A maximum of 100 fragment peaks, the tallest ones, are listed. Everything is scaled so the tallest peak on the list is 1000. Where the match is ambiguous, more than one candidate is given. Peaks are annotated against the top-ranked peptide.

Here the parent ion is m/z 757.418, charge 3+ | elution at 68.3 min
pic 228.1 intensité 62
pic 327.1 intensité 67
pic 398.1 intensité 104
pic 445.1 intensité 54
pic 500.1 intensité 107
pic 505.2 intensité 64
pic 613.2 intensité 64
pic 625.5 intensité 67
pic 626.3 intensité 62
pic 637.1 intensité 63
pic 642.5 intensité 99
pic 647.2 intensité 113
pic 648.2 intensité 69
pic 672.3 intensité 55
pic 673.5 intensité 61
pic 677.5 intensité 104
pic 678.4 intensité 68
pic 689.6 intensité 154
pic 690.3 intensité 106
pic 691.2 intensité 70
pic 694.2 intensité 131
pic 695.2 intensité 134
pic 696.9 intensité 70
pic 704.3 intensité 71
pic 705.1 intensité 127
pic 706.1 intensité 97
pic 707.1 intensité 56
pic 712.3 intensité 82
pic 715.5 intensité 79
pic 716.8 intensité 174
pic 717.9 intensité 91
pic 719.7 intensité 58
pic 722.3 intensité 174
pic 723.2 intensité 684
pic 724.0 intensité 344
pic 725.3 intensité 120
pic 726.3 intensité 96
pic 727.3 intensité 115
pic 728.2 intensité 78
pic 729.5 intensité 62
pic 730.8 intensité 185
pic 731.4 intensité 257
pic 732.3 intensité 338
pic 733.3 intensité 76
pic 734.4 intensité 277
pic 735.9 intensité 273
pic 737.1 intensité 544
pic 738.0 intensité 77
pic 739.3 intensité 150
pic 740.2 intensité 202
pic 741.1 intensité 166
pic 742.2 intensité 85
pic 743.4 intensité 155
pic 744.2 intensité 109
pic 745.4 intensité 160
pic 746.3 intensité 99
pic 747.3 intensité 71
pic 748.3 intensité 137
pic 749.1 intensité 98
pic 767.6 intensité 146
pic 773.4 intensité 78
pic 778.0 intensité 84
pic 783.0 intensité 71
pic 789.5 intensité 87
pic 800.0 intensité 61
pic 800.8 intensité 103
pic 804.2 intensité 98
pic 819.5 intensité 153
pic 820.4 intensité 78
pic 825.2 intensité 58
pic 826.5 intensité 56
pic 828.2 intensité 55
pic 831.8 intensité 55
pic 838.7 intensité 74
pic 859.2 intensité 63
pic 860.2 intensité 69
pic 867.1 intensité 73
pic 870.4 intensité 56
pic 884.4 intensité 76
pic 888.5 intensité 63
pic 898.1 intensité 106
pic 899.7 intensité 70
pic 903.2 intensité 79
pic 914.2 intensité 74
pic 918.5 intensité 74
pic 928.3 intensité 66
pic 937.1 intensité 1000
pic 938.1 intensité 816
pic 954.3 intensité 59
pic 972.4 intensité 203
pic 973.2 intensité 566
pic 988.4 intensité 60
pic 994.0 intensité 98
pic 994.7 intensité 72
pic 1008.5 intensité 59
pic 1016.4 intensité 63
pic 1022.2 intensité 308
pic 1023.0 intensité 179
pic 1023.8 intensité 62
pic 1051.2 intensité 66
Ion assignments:
y6	734.4
y15++	888.5
y16++ +P	937.1
y18++ +VA	1022.2
b2 +LN	228.1
b3 +V	327.1
Proposed peptide: LNVAPVSDIIEIK[Carbamidomethyl]SPDTFVR (25%) / LNVAPVSDIIE[Carbamidomethyl]IKSPDTFVR (20%) / LNVAPVSDIIEIKSPD[Carbamidomethyl]TFVR (20%) / something else (35%)
These differ only in where the modification sits.

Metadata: Proteins were cut into peptides with trypsin. Dissociation method: CID. Fragment tolerance: 0.5 m/z.